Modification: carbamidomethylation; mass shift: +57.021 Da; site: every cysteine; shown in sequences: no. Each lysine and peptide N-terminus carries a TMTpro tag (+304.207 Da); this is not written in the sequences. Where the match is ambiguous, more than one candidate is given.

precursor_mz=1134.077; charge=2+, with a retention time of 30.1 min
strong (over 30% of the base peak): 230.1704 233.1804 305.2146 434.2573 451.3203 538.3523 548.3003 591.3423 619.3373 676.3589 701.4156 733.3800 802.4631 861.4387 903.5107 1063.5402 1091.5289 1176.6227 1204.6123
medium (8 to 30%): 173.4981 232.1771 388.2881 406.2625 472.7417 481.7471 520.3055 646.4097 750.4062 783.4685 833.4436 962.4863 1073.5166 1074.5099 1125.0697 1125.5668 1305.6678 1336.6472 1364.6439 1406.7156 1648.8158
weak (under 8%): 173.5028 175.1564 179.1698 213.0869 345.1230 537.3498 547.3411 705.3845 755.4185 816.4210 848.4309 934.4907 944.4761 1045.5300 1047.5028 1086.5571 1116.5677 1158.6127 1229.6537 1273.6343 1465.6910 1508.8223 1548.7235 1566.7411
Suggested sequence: ENAGGQTEICTTYSK
Probability: 0.99
Alternatives: none in contention
Modifications: only the fixed ones | Formula: C83[13C]14H157N21[15N]4O34S | Theoretical neutral mass: 2266.1397 Da | Share of listed intensity explained: 81% | Bonds covered: 14 of 14 | Source protein: Phagosome assembly factor 1 (Phaf1, O08654) | Protein's organism: Rattus norvegicus | Precursor neutral mass: 2266.139 Da | Order taken from the database: none
Annotation:
538.3523 y2+
434.2573 b1+
451.3203 y1+
548.3003 b2+
1063.5402 y6+
1091.5289 b8+
701.4156 y3+
619.3373 b3+
861.4387 b6+
305.2146 cleaved tag
802.4631 y4+
1204.6123 b9+
676.3589 b4+
733.3800 b5+
1176.6227 y7+
591.3423 a3+
903.5107 y5+
962.4863 b7+
1125.5668 parent-NH3++
406.2625 a1+
833.4436 a6+
1305.6678 y8+
520.3055 a2+
1364.6439 b10+
1125.0697 parent-H2O++
1406.7156 y9+
1074.5099 b8-NH3+
1648.8158 y12+
1073.5166 b8-H2O+
1336.6472 a10+
1566.7411 b12+
1465.6910 b11+
1548.7235 b12-H2O+
944.4761 b7-H2O+
705.3845 a5+
1158.6127 y7-H2O+
1045.5300 y6-H2O+
934.4907 a7+

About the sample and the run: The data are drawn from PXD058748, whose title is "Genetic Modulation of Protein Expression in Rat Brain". The sample originates from Rattus norvegicus. Sample conditions: material: whole brain. enzyme=trypsin. Acquisition details: instrument Orbitrap Fusion, fragmentation HCD.